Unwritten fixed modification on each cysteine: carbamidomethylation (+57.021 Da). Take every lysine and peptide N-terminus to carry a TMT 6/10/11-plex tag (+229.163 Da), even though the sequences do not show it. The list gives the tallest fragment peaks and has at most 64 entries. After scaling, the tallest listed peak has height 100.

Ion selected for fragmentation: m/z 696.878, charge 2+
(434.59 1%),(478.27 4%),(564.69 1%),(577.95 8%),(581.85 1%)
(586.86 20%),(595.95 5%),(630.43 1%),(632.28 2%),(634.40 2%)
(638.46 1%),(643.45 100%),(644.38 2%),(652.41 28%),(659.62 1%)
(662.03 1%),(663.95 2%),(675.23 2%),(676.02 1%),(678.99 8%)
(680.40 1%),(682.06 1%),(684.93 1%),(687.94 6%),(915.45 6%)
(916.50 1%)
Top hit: LDSSPSVSSTLA, 85%
Theoretical neutral mass: 1391.7347 Da; Explained intensity: 9%; From protein: Treacle protein (TCOF1, Q13428); Position in protein: 1225-1236; Protein's organism: Homo sapiens; Neutral mass: 1391.741 Da; Peptide ends: one end was not made by the enzyme
Assignments:
478.27 y5
632.28 b4
687.94 precursor-H2O 2+
915.45 b7
916.50 b7 isotope

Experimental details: The analysed material came from Homo sapiens. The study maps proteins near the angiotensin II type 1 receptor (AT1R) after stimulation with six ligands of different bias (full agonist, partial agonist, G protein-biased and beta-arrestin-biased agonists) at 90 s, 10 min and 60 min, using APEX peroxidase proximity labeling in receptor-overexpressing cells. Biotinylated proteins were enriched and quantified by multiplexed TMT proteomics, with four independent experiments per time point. Sample conditions: material: cells (streptavidin-enriched proximity-labeled proteins); genotype: doxycycline-inducible AT1R-APEX overexpression; extract: biotin-streptavidin enrichment; method: TMT multiplexed labeling, Orbitrap. Protein cleavage by trypsin. Fragmentation by CID. Fragment tolerance: 0.5 m/z.